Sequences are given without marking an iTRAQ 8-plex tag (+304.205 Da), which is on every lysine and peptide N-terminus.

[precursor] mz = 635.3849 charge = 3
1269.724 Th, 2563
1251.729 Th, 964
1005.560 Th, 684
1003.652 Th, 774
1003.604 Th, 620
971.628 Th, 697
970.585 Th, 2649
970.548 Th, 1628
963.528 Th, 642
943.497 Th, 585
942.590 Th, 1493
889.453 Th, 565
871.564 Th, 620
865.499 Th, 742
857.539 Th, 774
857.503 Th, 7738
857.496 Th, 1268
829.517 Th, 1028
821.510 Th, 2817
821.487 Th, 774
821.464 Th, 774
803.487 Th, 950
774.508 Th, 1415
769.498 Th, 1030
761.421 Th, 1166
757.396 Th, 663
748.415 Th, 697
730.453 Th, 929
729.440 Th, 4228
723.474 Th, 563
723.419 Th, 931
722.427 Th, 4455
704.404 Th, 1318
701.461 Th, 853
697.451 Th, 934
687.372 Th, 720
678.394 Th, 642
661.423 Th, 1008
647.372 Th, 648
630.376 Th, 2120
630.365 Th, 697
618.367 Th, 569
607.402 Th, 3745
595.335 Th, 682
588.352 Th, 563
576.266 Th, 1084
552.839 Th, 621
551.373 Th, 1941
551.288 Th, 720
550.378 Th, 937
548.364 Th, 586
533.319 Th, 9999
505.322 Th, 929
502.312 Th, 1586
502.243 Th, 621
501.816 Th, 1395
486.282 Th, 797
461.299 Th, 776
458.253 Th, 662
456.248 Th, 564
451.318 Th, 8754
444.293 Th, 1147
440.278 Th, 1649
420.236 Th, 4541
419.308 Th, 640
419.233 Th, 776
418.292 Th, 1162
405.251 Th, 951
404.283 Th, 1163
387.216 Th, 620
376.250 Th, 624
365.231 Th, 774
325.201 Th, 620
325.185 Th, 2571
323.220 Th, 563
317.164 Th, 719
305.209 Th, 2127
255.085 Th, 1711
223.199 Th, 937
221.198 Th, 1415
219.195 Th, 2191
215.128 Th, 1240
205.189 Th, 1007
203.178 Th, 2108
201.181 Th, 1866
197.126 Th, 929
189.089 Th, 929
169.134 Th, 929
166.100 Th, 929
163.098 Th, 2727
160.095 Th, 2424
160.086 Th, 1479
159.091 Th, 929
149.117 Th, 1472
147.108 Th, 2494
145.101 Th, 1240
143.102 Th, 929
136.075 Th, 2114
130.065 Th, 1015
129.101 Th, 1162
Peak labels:
533.319 b2
451.318 y1
857.503 b5
420.236 b1
722.427 y4
729.440 b4
607.402 y3
821.510 y5
970.585 b6
325.185 int PVQ
305.209 tag ion
630.376 b3
942.590 a6
803.487 y5-H2O
550.378 y2
505.322 a2
Candidate peptides:
1. DIPVQLIVDGVK: 0.90
Chemical formula: C73[13C]14H150N20[15N]2O24
Monoisotopic mass: 1903.1604 Da
Precursor mass error: -14.4 ppm
Cleavages seen: 11 of 11
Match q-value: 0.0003
Protein: tRNA uridine(34) acetyltransferase (TEU_03005, A0A097QSG1)
Residues: 389-400
Species: Thermococcus eurythermalis
Observed mass: 1903.133 Da

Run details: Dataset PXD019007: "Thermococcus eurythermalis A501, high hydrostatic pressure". Organism(s): Thermococcus eurythermalis. The sample: strain: A501; material: cells; medium: Thermococcales rich medium; genome: CP008887-CP008888. Protease for the digest: trypsin. The instrument in this experiment was TripleTOF 5600.